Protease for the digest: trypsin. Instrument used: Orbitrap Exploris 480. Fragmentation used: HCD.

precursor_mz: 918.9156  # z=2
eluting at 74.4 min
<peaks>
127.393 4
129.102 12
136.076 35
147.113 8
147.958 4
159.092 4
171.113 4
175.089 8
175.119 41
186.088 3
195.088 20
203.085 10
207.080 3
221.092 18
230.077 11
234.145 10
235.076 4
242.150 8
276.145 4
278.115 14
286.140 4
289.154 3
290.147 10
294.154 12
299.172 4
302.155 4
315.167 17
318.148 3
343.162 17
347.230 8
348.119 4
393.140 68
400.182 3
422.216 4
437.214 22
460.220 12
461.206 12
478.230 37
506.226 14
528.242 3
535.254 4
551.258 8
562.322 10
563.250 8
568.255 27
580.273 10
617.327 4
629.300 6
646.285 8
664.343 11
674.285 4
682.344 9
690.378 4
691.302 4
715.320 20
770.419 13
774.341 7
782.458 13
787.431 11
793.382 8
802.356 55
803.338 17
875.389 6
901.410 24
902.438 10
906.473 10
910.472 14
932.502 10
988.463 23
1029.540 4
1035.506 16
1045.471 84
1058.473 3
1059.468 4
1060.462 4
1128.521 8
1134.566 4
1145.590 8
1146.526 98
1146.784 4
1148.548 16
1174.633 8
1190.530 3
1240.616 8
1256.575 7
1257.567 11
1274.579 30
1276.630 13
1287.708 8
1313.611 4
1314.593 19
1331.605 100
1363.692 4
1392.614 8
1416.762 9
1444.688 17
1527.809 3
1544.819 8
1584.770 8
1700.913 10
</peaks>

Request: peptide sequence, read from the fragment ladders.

A neutral mass of 1835.817 Da follows from the precursor at m/z 918.9156 with charge 2+.

For the y series, read from the C-terminus and start from water plus a proton (19.018):
y1 175.119: +156.101 = R
y2 290.147: +115.028 = D
y3 437.214: +147.067 = F
y4 568.255: +131.041 = M
y5 715.320: +147.065 = F
y6 802.356: +87.036 = S
y8 988.463: +186.107 = maybe S + V; order not shown
y9 1045.471: +57.008 = G
y10 1146.526: +101.055 = T
y11 1274.579: +128.053 = Q
y12 1331.605: +57.026 = G
y13 1444.688: +113.083 = L/I
Between the last y ion and the whole peptide (MH+): 392.14 = residues left unassigned

b ladder, starting at 1.007 for a proton, read from the N-terminus:
b2 221.092: +220.085 = maybe G + Y; order not shown
b3 278.115: +57.023 = G
b4 393.140: +115.025 = D
b5 506.226: +113.086 = L/I
b6 563.250: +57.024 = G
b7 691.302: +128.052 = Q

So far the sequence reads [220.085 Da]GDLGQTG[186.107 Da]SFMFDR, with masses in place of the unread parts. I and L are not distinguished.

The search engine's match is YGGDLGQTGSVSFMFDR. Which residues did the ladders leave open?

220.085 Da is YG, whose residues add up to 220.085.
186.107 Da is SV, whose residues add up to 186.100.
Its calculated mass is 1835.815 Da, and the precursor gives 1835.817.

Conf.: near certain
Ion assignments: 175.119 y1 | 290.147 y2 | 437.214 y3 | 568.255 y4 | 715.320 y5 | 802.356 y6 | 988.463 y8 | 1045.471 y9 | 1146.526 y10 | 1274.579 y11 | 1331.605 y12 | 1444.688 y13 | 221.092 b2 | 278.115 b3 | 393.140 b4 | 506.226 b5 | 563.250 b6 | 691.302 b7 | 1128.521 y10-H2O | 1256.575 y11-H2O | 1257.567 y11-NH3 | 1313.611 y12-H2O | 1314.593 y12-NH3 | 203.085 b2-H2O | 674.285 b7-NH3 | 774.341 b8-H2O | 478.230 a5 | 535.254 a6 | 171.113 internal-LG | 186.088 internal-GQ | 230.077 internal-GGD | 286.140 internal-GDL | 299.172 internal-LGQ | 343.162 internal-GGDL | 136.076 immonium Y